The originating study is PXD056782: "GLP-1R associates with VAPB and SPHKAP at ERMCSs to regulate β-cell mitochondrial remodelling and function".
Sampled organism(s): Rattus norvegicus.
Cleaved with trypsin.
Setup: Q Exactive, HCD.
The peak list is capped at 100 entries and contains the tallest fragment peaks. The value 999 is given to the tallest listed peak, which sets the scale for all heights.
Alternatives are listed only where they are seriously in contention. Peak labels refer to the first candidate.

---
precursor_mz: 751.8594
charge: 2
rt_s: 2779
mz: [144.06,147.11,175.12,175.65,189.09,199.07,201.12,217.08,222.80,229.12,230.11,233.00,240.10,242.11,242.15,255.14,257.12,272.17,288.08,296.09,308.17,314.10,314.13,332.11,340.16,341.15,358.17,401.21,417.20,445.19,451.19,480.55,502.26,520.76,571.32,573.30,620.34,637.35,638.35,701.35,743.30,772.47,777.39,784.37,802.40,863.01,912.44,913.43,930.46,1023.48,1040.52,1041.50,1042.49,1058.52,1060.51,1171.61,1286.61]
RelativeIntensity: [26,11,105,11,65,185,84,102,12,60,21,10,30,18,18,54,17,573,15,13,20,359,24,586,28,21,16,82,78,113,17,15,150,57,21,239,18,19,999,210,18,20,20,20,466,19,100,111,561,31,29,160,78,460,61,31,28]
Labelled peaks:
y1: 175.12
a2: 189.09
b2-H2O: 199.07
int. DL-CO: 201.12
b2: 217.08
int. DL: 229.12
int. QT: 230.11
int. LQ: 242.15
y2-NH3: 255.14
int. QQ: 257.12
y2: 272.17
b3-H2O: 314.10
b3: 332.11
int. QQT-H2O: 340.16
int. QQT: 358.17
y3: 401.21
a4: 417.20
b4: 445.19
y4: 502.26
y9-H2O 2+: 520.76
y5: 573.30
y6: 701.35
y7: 802.40
y8-H2O: 912.44
y8-NH3: 913.43
y8: 930.46
y9-H2O: 1040.52
y9-NH3: 1041.50
y9: 1058.52
y10: 1171.61
y11: 1286.61
Ranked matches:
1) DTDLQQTQATEPR | 99%
Mods: none
Precursor error: +2.2 ppm
Share of listed intensity explained: 77%
Precursor neutral mass: 1501.704 Da
Residues the ladder does not order: D1-T2